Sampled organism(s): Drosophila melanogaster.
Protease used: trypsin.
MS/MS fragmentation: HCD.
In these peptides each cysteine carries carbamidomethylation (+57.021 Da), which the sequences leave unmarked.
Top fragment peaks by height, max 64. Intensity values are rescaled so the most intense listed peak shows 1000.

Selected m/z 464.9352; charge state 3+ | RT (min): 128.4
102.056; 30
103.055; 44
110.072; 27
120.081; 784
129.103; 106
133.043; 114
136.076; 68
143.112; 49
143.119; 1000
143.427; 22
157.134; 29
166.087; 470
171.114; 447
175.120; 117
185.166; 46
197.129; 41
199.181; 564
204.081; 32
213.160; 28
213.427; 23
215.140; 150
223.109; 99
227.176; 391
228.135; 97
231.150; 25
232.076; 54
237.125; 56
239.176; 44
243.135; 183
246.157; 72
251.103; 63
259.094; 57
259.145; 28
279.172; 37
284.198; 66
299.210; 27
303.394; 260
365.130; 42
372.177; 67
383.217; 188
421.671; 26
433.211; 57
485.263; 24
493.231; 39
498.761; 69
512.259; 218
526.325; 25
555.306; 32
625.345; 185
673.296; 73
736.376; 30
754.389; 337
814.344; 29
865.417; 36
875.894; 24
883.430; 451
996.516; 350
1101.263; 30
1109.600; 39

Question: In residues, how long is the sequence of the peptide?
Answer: 12 residues in total.

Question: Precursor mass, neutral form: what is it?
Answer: With 1.00728 as the proton mass, (m/z − 1.00728) × 3 = 1391.784 Da.

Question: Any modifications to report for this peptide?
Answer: None to report.

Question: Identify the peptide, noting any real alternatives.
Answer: AVLLLEELEHAR, 99%

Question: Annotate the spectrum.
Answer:
mz,ion
143.119,a2
199.181,internal LL-CO
883.430,y7
171.114,b2
227.176,internal LL
996.516,y8
754.389,y6
512.259,y4
383.217,y3
625.345,y5
243.135,internal LE
215.140,internal LE-CO
175.120,y1
246.157,y2
498.761,y8(2+)
372.177,internal LEE
284.198,b3
433.211,y7-H2O(2+)
259.094,internal EE
185.166,internal VL-CO
1109.600,y9
865.417,y7-H2O
555.306,y9(2+)
736.376,y6-H2O
102.056,immonium E
213.160,internal VL
110.072,immonium H
485.263,internal LLEE

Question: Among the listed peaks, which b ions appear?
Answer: b2 and b3.